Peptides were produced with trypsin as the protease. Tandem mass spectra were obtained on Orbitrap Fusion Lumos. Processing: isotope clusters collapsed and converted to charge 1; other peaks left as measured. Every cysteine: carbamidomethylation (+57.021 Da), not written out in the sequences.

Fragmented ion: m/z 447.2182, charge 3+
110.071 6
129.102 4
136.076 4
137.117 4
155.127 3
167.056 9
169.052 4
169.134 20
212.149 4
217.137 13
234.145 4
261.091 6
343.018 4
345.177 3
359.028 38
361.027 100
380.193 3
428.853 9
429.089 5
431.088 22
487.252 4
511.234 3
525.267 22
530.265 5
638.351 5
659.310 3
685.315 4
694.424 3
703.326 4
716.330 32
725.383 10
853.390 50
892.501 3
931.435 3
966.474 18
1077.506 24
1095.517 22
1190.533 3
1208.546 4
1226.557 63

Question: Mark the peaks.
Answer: immonium H = 110.07, y1-H2O = 137.12, y1 = 155.13, y2 = 212.15, a2 = 217.14, int(ME) = 261.09, int(ELH) = 380.19, int(MELH) = 511.23, y6 = 530.27, y7 = 659.31, y8 = 716.33, y9 = 853.39, y10 = 966.47, y11-H2O = 1077.51, y11 = 1095.52, y12-H2O = 1208.55, y12 = 1226.56

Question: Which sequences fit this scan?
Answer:
1. LMELHGEGSSSGK[Label:13C(6)15N(2)] [0.99]

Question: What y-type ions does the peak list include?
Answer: y1, y2, y6, y7, y8, y9, y10, y11 and y12.

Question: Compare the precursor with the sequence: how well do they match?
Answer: The theoretical value, m/z 447.2182, yields a relative error of -0.1 ppm.